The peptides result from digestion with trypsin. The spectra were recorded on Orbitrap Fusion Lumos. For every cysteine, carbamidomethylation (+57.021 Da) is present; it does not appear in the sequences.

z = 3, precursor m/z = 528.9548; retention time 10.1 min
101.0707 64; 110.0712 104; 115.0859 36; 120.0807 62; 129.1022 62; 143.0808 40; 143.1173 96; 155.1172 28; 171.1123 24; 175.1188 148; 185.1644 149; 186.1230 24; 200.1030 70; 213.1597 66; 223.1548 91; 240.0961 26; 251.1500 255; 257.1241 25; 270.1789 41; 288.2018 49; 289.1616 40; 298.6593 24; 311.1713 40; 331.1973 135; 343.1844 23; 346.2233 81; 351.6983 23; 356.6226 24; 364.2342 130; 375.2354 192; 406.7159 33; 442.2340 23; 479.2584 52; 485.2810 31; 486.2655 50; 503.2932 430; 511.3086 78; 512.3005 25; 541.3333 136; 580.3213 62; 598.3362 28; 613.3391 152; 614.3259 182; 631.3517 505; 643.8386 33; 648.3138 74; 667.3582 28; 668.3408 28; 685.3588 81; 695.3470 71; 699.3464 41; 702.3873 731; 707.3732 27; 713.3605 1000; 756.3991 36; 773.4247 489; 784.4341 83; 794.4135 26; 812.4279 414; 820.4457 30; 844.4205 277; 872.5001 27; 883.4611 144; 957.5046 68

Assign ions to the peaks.
y1 +R (175.1188); y2 +L (288.2018); y3 +S (375.2354); y4 +Q (503.2932); y5 +Q (631.3517); y6 +A (702.3873); y6^2+ (351.6983); y7 +A (773.4247); y8 +V (872.5001); b2 +HL (251.1500); b3 +L (364.2342); b4 +F (511.3086); b5 +S (598.3362); b6 +D (713.3605); b7 +V (812.4279); b7^2+ (406.7159); b8 +A (883.4611); b8^2+ (442.2340); y4-H2O (485.2810); y4-NH3 (486.2655); y5-H2O (613.3391); y5-NH3 (614.3259); y6-NH3 (685.3588); y6-NH3^2+ (343.1844); y7-NH3 (756.3991); b3-H2O (346.2233); b5-H2O (580.3213); b6-H2O (695.3470); b7-H2O (794.4135); a2 (223.1548); a7 (784.4341); internal AA-CO (115.0859); internal AA (143.0808); internal VA-CO (143.1173); internal VA (171.1123); internal AQ (200.1030); internal QQ (257.1241); immonium Q (101.0707); immonium H (110.0712); immonium F (120.0807)

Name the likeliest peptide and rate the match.
HLLFSDVAAQQSLR - almost certain, 99%

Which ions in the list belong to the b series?
b2, b3, b4, b5, b6, b7 and b8.

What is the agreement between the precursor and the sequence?
Taking 528.9546 as the calculated m/z, the error equals +0.4 ppm.